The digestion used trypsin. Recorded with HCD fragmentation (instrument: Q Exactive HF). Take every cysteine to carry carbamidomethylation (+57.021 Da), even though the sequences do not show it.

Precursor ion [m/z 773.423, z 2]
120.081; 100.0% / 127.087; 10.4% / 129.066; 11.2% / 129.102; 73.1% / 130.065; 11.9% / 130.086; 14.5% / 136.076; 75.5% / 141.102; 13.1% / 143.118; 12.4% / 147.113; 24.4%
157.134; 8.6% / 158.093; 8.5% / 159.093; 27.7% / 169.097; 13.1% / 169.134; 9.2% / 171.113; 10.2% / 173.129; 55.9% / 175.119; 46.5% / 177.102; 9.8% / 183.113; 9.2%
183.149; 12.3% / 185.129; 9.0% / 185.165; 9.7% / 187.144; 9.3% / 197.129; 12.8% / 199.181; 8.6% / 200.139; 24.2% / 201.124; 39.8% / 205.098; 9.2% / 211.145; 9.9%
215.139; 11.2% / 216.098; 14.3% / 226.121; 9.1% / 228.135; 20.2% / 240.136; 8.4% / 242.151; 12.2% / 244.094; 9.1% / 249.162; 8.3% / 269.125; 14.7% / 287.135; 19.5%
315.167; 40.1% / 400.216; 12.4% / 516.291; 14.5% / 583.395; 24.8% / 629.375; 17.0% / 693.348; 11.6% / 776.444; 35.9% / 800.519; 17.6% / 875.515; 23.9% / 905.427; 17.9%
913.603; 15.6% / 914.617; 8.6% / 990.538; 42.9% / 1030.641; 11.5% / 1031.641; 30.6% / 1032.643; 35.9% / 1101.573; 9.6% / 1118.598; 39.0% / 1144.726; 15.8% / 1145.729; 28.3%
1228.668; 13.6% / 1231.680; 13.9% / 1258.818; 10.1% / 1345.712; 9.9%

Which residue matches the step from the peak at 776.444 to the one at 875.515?
Gap: 99.071 | Match: valine (V) | Residue mass: 99.068

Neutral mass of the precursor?
1544.831 Da. Working: subtract the proton mass 1.00728 from the m/z, then multiply by 2.

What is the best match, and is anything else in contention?
SINLQDVFLNQVR [0.99]

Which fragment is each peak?
120.081  immonium F
158.093  y_1-NH3
173.129  a_2
175.119  y_1
183.113  b_2-H2O
201.124  b_2
315.167  b_3
516.291  y_4
629.375  y_5
776.444  y_6
875.515  y_7
990.538  y_8
1101.573  y_9-NH3
1118.598  y_9
1231.680  y_10